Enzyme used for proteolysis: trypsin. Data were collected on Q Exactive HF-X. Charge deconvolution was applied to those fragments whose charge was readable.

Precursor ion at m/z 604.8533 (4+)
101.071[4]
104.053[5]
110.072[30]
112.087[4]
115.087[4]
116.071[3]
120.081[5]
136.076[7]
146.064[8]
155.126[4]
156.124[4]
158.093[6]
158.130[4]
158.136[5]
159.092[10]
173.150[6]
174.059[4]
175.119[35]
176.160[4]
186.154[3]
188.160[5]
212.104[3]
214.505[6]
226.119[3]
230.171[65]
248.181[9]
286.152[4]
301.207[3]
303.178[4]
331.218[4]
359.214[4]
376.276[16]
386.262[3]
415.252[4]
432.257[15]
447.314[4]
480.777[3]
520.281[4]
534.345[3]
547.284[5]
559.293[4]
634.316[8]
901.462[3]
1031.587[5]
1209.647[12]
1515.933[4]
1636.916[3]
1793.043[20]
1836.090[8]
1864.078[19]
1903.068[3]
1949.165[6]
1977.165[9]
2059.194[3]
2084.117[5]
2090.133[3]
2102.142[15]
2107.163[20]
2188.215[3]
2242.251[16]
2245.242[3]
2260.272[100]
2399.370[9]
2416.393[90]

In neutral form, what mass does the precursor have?
2415.384 Da; that is (m/z − 1.00728) times 4.

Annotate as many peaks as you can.
y1 +R	175.119
y2 +Q	303.178
y7	901.462
b1 +(+229.16)-E	359.214
b3 +AE	559.293
b7	1515.933
b9 +YN	1793.043
b10 +A	1864.078
b11 +L	1977.165
y1-NH3	158.093
y2-NH3	286.152
a1	331.218
a10	1836.090
a11	1949.165
parent	2416.393
Q immonium	101.071
H immonium	110.072
R-NH3 immonium	112.087
Y immonium	136.076
whole tag	230.171

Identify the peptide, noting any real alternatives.
(+229.16)-EAELK(+229.16)K(+229.16)EYNALHQR - 99%

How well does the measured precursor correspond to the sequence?
The mass error is -0.1 ppm, as the calculated m/z is 604.8533.

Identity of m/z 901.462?
m/z 901.462, ion y7, the last 7 residues (YNALHQR), charge 1+.

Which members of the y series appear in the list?
y1, y2 and y7.

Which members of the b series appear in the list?
b1, b3, b7, b9, b10 and b11.